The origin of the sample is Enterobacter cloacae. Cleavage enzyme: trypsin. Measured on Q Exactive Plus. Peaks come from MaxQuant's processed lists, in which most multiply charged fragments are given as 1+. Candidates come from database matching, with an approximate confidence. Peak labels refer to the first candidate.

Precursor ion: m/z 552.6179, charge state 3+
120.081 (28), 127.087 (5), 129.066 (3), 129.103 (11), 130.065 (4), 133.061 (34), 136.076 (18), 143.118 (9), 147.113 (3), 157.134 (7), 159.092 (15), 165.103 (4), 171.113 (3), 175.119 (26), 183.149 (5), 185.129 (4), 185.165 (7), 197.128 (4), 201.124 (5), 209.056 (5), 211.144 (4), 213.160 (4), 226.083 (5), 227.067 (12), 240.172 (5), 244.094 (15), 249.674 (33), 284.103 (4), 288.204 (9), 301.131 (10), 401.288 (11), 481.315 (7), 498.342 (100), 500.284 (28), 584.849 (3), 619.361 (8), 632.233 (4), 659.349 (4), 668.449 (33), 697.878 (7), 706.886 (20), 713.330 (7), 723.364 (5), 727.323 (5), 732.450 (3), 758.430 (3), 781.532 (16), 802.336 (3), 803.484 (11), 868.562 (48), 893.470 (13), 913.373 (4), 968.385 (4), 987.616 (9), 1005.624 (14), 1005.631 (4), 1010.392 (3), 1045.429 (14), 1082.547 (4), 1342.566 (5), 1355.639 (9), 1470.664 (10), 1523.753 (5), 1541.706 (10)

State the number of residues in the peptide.
Peptide length = 14 residues.

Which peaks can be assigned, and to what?
136.076 is imm. Y, 143.118 is int LG-CO, 171.113 is int LG, 175.119 is y1, 183.149 is int IP-CO, 201.124 is int SL, 211.144 is int IP, 226.083 is b2-H2O, 227.067 is b2-NH3, 244.094 is b2, 249.674 is y4++, 288.204 is y2, 301.131 is int YH, 401.288 is y3, 481.315 is y4-NH3, 498.342 is y4, 584.849 is y10++, 668.449 is y6, 697.878 is y12-H2O++, 706.886 is y12++, 781.532 is y7, 868.562 is y8, 987.616 is y9-H2O, 1005.624 is y9, 1045.429 is b9

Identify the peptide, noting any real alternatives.
DQDEYHSLGIPLLR (almost certain, 99%)

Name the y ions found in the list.
y1, y2, y3, y4, y6, y7, y8, y9, y10 and y12.